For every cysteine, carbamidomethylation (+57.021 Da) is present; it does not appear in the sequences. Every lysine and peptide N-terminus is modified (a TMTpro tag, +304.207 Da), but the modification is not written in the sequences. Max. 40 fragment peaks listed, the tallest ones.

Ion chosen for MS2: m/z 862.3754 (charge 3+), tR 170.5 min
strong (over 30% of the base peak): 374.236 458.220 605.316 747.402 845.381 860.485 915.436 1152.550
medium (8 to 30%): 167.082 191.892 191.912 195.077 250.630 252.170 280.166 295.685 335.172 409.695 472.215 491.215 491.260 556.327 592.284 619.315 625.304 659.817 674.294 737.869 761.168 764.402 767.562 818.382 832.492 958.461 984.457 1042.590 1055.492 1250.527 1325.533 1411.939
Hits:
#1 S(+79.97)PFEIIS(+79.97)PPAS(+79.97)PPEMTGQR | 99%
Calculated mass: 2584.1048 Da
Precursor mass error: -0.2 ppm
Bonds covered: 8 of 18
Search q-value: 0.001
Protein's organism: Mus musculus
Measured neutral mass: 2584.104 Da
Order not shown by the fragments: P2-E4, I6-S7, P9-S11, P13-E14, M15-R19
Marked peaks: {"409.695": "y(7)(2+)", "458.220": "y(8)(2+)", "472.215": "b(1)", "592.284": "y(5)", "625.304": "y(12)-H3PO4(2+)", "674.294": "y(12)(2+)", "747.402": "b(4)-H3PO4", "818.382": "y(7)", "845.381": "b(4)", "860.485": "b(5)-H3PO4", "915.436": "y(8)", "958.461": "b(5)", "984.457": "y(9)-H3PO4", "1055.492": "y(10)-H3PO4", "1152.550": "y(11)-H3PO4", "1250.527": "y(11)"}

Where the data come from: The sample was obtained from Mus musculus. Sample conditions: material: whole brain; time: postnatal day 21; extract: phosphopeptide immunoaffinity enrichment. The digesting enzyme was trypsin. MS2 spectra: HCD, acquired on Orbitrap Fusion.